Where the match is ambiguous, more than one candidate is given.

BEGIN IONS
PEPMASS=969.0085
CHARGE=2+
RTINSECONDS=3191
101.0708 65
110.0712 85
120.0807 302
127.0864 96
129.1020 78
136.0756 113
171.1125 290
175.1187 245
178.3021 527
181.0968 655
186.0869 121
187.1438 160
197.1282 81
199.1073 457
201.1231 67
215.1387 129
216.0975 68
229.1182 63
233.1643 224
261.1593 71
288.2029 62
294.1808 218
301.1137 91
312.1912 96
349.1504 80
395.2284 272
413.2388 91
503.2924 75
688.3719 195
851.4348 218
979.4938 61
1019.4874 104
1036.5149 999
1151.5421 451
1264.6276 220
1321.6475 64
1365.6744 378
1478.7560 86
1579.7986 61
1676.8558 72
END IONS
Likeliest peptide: FIPTITIDGQYGQSQLR 99%
Share of listed intensity explained: 86%; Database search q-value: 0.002; Termini: one end was not made by the enzyme; Order not shown by the fragments: F1-I2, G12-Q13, S14-Q15
Peak annotations:
- 101.0708: Q immonium
- 120.0807: F immonium
- 136.0756: Y immonium
- 171.1125: int PT-CO
- 175.1187: y1
- 181.0968: int PT-H2O
- 186.0869: int GQ
- 187.1438: int TI-CO
- 197.1282: int TI-H2O
- 199.1073: int PT
- 201.1231: int ID-CO
- 215.1387: int TI
- 216.0975: int QS
- 229.1182: int ID
- 233.1643: a2
- 261.1593: b2
- 288.2029: y2
- 294.1808: int IPT-H2O
- 301.1137: int DGQ
- 312.1912: int IPT
- 349.1504: int GQY
- 413.2388: int PTIT
- 503.2924: y4
- 688.3719: y6
- 851.4348: y7
- 979.4938: y8
- 1019.4874: y9-NH3
- 1036.5149: y9
- 1151.5421: y10
- 1264.6276: y11
- 1365.6744: y12
- 1478.7560: y13
- 1579.7986: y14
- 1676.8558: y15

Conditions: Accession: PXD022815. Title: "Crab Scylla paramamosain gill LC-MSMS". The sample derives from Scylla paramamosain. The peptides result from digestion with trypsin. Acquisition: HCD on Orbitrap Fusion Lumos.